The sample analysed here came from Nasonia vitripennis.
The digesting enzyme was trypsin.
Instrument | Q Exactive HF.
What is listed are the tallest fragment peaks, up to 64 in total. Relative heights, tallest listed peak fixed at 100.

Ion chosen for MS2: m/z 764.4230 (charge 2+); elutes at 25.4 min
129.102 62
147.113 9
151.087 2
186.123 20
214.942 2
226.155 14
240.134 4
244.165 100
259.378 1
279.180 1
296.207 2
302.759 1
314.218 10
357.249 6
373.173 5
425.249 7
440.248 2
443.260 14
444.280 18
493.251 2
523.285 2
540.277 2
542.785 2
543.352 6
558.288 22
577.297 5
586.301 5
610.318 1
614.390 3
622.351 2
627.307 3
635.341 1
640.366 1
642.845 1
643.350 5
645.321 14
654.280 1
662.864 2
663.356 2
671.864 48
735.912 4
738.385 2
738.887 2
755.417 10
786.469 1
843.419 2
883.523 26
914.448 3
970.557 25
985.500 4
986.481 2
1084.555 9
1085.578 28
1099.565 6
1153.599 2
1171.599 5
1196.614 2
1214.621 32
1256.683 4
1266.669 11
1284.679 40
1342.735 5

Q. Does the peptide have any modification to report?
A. Nope.

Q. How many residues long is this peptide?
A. It has 15 residues.

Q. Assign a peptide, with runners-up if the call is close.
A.
1. GKKEDSPTAAVSLPK - high, 99%

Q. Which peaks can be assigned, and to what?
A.
- y1-H2O, 129.102
- y1, 147.113
- b2, 186.123
- y2-H2O, 226.155
- y2, 244.165
- b3-H2O, 296.207
- b3, 314.218
- y3, 357.249
- internal-KED, 373.173
- b4-H2O, 425.249
- internal-PTAAV, 440.248
- b4, 443.260
- y4, 444.280
- b10++, 493.251
- b5-H2O, 540.277
- b11++, 542.785
- y5, 543.352
- b5, 558.288
- b12-H2O++, 577.297
- b12++, 586.301
- y6, 614.390
- b6-H2O, 627.307
- b13++, 642.845
- b6, 645.321
- y13-H2O++, 662.864
- y13-NH3++, 663.356
- y13++, 671.864
- y14++, 735.912
- prec-H2O++, 755.417
- y8, 786.469
- b8, 843.419
- y9, 883.523
- b9, 914.448
- y10, 970.557
- b10, 985.500
- b11, 1084.555
- y11, 1085.578
- b12, 1171.599
- y12-H2O, 1196.614
- y12, 1214.621
- a13, 1256.683
- b13-H2O, 1266.669
- b13, 1284.679
- y13, 1342.735

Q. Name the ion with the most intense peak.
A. Ion: y2. m/z: 244.165. Corresponds to the last 2 residues (PK), charge 1+.

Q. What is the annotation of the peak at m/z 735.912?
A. For m/z 735.912, the assignment is y14++: the last 14 residues (KKEDSPTAAVSLPK), charge 2+.

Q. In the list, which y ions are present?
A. y1, y2, y3, y4, y5, y6, y8, y9, y10, y11, y12, y13 and y14.

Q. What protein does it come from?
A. Apolipophorins (100120378, A0A7M7G5E8), residues 264 to 278.